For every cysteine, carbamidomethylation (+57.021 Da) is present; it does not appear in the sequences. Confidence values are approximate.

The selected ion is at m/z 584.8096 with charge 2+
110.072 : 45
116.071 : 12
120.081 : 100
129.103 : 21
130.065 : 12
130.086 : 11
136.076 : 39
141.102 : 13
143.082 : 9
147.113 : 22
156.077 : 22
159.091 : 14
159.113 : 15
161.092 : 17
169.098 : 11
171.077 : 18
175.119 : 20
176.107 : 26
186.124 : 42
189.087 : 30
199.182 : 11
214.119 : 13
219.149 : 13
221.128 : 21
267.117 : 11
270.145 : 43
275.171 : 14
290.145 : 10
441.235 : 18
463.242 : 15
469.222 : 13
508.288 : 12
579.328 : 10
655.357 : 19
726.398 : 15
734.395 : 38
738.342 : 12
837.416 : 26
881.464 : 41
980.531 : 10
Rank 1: STVFGTLHVAH, confident
PTMs: none | Molecular formula: C53H81N15O15 | Matched intensity: 46%
Interpreted peaks: 110.072 -> imm(H), 120.081 -> imm(F), 156.077 -> y1, 161.092 -> a2, 171.077 -> b2-H2O, 189.087 -> b2, 270.145 -> b3-H2O, 441.235 -> y8++, 463.242 -> y4, 734.395 -> y7, 881.464 -> y8, 980.531 -> y9

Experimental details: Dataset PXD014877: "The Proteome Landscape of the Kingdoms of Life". Conditions of this sample: organism: Gallus gallus; fraction: high-pH fraction 7. Proteins were proteolysed with trypsin. Acquired on Q Exactive with HCD.